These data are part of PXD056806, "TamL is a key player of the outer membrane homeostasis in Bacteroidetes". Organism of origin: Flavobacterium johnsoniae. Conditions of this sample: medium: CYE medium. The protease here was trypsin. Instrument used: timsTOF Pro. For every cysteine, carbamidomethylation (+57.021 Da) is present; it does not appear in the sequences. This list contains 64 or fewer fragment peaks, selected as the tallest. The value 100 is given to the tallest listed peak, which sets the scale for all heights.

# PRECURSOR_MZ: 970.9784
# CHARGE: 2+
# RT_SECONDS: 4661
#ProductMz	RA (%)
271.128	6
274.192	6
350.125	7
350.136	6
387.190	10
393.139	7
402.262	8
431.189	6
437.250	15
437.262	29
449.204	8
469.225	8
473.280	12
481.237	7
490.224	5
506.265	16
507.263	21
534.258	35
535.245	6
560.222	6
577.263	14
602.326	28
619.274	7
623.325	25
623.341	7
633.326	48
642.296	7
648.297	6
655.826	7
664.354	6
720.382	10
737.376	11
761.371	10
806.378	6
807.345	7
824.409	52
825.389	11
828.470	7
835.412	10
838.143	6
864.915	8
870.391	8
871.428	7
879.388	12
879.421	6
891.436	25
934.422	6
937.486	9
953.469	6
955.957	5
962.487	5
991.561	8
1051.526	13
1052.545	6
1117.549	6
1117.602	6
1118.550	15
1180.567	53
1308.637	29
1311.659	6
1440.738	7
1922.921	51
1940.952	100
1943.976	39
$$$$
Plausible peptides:
* AISDFVQENLSNWYVR (confidence 99%)
PTMs: none
Calculated mass: 1939.9428 Da
Intensity explained: 50%
Protein match: Isoleucine--tRNA ligase (ileS, A0A1M5S454)
Taxon: Flavobacterium johnsoniae
Peaks accounted for: [(1940.952, "precursor"), (1180.567, "y9"), (824.409, "y6"), (633.326, "b6"), (534.258, "b5"), (1308.637, "y10"), (623.325, "y4"), (506.265, "a5"), (437.250, "y3"), (1051.526, "y8"), (737.376, "y5"), (835.412, "y13^2+"), (761.371, "b7"), (387.190, "b4"), (937.486, "y7"), (449.204, "int(SDFV)"), (870.391, "y14-NH3^2+"), (350.136, "int(SDF)"), (1117.549, "b10"), (274.192, "y2")]